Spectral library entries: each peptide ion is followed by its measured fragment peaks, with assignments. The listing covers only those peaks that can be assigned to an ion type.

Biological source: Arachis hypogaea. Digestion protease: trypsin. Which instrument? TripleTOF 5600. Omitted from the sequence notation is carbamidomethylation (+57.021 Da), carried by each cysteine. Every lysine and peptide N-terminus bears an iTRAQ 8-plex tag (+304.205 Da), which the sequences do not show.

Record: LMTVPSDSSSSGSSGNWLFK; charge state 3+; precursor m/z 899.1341
[159.090,22] imm W;
[300.118,14] internal PSD;
[305.210,29] tag ion;
[418.297,69] b1;
[451.320,86] y1;
[549.339,22] b2;
[598.383,86] y2;
[632.371,43] b3-H2O;
[650.346,13] y9^2;
[650.375,47] b3;
[711.466,39] y3;
[721.452,14] a4;
[731.437,29] b4-H2O;
[749.451,100] b4;
[1068.607,8] y6;
[1135.591,11] b8;
[1222.638,7] b9;
[1242.697,7] y8;
[1299.703,7] y9
Match probability: 99%